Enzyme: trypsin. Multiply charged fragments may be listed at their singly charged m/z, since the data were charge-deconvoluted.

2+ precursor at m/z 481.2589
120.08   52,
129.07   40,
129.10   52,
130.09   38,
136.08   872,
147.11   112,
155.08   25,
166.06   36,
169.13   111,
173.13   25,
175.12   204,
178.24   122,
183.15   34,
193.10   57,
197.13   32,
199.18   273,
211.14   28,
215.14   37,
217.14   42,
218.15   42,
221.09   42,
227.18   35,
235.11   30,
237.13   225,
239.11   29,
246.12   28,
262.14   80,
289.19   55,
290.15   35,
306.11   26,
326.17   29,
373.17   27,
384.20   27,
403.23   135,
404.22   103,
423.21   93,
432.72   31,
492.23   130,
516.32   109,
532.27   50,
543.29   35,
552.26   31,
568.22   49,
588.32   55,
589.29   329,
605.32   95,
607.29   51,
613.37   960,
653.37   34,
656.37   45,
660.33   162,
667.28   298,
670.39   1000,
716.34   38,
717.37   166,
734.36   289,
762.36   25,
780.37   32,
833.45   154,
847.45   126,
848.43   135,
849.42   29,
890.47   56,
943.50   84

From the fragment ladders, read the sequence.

Given a precursor m/z of 481.2589 and a charge of 2+, the neutral mass equals 960.503 Da.

y ladder from the C-terminus, baseline water + proton = 19.018:
y1 175.12: +156.10 = R
y2 290.15: +115.03 = D
y3 403.23: +113.08 = L/I
y4 516.32: +113.09 = L/I
y5 613.37: +97.05 = P
y6 670.39: +57.02 = G
y7 833.45: +163.06 = Y
y8 890.47: +57.02 = G
Going from the last y ion to the whole peptide (MH+): 71.04 = A

Assigned peptide AGYGPLIDR, theoretical mass 960.503 Da. Telling L from I takes more than these masses.

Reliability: 0.99
Annotated peaks: 175.12 [y1]; 290.15 [y2]; 403.23 [y3]; 516.32 [y4]; 613.37 [y5]; 670.39 [y6]; 833.45 [y7]; 890.47 [y8]; 129.07 [b2]; 155.08 [internal-GP]; 183.15 [internal-PL-CO]; 193.10 [internal-GY-CO]; 199.18 [internal-LI-CO]; 211.14 [internal-PL]; 221.09 [internal-GY]; 227.18 [internal-LI]; 136.08 [imm Y]